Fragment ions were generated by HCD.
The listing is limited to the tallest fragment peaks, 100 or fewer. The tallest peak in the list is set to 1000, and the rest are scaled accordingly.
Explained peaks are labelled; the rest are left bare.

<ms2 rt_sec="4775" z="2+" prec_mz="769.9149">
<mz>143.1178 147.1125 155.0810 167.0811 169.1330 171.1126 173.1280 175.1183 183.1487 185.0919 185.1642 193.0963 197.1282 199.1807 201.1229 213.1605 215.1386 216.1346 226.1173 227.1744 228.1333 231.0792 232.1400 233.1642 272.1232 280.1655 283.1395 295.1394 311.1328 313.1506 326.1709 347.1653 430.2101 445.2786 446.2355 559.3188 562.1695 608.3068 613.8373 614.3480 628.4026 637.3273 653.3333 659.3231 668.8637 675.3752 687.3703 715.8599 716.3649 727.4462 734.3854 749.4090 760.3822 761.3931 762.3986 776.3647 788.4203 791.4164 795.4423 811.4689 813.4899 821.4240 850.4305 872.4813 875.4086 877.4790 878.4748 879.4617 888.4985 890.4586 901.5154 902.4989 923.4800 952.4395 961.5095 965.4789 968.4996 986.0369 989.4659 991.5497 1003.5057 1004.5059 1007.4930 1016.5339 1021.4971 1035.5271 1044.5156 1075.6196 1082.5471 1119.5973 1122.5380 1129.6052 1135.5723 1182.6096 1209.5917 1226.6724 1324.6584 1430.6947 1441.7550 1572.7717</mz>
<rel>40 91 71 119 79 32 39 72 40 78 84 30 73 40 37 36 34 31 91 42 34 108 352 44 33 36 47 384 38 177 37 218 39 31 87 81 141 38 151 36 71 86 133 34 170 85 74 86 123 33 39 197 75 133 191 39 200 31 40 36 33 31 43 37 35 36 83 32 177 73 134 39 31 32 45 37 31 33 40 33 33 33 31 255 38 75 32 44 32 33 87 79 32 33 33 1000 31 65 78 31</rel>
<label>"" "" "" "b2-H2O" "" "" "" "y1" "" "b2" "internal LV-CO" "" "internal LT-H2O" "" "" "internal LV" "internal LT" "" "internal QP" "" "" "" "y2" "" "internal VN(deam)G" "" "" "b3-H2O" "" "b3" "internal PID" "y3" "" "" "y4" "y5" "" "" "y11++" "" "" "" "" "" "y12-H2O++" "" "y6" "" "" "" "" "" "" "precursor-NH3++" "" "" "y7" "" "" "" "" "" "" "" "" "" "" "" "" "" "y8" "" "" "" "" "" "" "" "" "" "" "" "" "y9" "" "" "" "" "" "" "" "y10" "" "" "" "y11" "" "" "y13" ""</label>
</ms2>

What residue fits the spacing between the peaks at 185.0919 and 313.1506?
Observed 128.0587, residue mass 128.0586, matched to glutamine (Q).

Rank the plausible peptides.
PSQPIDLTQLVN(deam)GR (confidence 99%)

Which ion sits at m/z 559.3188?
m/z 559.3188 is labelled y5, which refers to the last 5 residues (LVNGR), charge 1+.

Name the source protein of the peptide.
Large ribosomal subunit protein uL15m (MRPL15, Q9P015), residues 112 to 125.

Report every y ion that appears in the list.
y1, y2, y3, y4, y5, y6, y7, y8, y9, y10, y11 and y13.

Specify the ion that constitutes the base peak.
The peak at m/z 1226.6724 comes from y11, that is, the last 11 residues (PIDLTQLVNGR), charge 1+.